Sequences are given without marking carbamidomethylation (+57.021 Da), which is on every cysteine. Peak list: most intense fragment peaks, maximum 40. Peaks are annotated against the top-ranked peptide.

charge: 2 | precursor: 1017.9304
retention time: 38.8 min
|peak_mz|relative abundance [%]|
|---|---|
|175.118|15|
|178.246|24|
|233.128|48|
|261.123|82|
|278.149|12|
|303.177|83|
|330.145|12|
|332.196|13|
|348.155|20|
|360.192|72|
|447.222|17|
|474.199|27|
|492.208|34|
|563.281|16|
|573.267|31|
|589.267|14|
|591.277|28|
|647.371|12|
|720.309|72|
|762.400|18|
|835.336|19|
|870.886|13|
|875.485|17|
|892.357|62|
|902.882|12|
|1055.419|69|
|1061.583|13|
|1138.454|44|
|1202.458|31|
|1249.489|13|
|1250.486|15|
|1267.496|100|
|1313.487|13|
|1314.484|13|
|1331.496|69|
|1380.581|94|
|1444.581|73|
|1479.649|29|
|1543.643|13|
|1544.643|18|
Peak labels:
mz,ion
175.12,y1 +R
303.18,y3 +GA
589.27,y6 +NGD
720.31,y7 +M
835.34,y8 +D
892.36,y9 +G
1055.42,y10 +Y
1202.46,y11 +M[Oxidation]
1331.50,y12 +E
1444.58,y13 +I
1543.64,y14 +V
492.21,b5
591.28,b6 +V
1138.45,y11-CH4SO
1267.50,y12-CH4SO
1313.49,y12-H2O
1380.58,y13-CH4SO
1479.65,y14-CH4SO
474.20,b5-H2O
573.27,b6-H2O
563.28,a6
233.13,int. PY-CO
261.12,int. PY
330.15,int. SPY-H2O
348.16,int. SPY
360.19,int. PYV
447.22,int. SPYV
1314.48,y12-H2O 13C
1544.64,y14 13C
Top candidate: SGSPYVIEM[Oxidation]YGDMNGDGAR 99%
Mods: oxidation on M9; Molecular formula: C84H127N23O32S2; Calculated mass: 2033.8459 Da; Mass error: +0.2 ppm; Matched intensity: 88%
Probable co-eluting peptide: VTSANCNDLSVIDGVSGTVK/2 at m/z 1018.50, with y7 647.37, y8 762.40, y9 875.49, y11 1061.58

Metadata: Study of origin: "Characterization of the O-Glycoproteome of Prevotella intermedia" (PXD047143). Biological source: Prevotella intermedia ATCC 25611 = DSM 20706. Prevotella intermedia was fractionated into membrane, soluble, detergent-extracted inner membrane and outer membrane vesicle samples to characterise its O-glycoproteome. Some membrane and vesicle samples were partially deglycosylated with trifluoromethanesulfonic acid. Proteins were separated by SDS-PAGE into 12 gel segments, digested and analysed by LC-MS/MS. The sample: strain: ATCC 25611. The proteins had been digested by trypsin. The peptides were measured on Orbitrap Fusion Lumos.